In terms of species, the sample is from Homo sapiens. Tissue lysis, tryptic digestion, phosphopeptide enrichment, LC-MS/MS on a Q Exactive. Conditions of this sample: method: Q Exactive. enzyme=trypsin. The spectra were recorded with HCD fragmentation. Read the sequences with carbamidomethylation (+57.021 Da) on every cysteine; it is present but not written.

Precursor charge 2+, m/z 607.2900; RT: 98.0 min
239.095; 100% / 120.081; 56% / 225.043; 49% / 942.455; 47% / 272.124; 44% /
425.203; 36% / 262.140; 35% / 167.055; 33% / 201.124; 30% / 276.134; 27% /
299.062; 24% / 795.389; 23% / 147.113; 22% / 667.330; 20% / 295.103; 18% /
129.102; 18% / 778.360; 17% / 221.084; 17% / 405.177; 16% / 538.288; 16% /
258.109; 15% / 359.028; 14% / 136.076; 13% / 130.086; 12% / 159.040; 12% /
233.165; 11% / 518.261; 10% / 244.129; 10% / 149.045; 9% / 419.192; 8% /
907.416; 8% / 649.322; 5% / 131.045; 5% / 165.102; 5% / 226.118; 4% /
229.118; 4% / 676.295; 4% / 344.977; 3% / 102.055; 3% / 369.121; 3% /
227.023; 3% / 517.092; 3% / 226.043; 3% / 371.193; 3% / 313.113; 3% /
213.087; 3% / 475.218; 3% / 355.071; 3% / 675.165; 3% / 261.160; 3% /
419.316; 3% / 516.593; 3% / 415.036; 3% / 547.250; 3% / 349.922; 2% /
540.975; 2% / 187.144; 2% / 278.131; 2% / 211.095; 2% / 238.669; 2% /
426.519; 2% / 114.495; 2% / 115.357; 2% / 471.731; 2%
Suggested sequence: [+43.0058]-DIFQEIYDK (0.99)
Calculated monoisotopic mass: 1212.5663 Da; Precursor mass error: -0.7 ppm; Intensity explained: 57%
Explained peaks: y1 at 147.113 | y2 at 262.140 | y3 at 425.203 | y4 at 538.288 | y5 at 667.330 | y6 at 795.389 | y7 at 942.455 | y7²⁺ at 471.731 | b1 at 159.040 | b2 at 272.124 | b3 at 419.192 | b4 at 547.250 | b5 at 676.295 | y1-H2O at 129.102 | y1-NH3 at 130.086 | y5-H2O at 649.322 | y6-NH3 at 778.360 | a1 at 131.045 | a2 at 244.129 | int(IF-CO) at 233.165 | int(QE) at 258.109 | int(IF) at 261.160 | int(FQ) at 276.134 | int(QEI) at 371.193 | int(FQE) at 405.177 | int(IFQE) at 518.261 | immonium E at 102.055 | immonium F at 120.081 | immonium Y at 136.076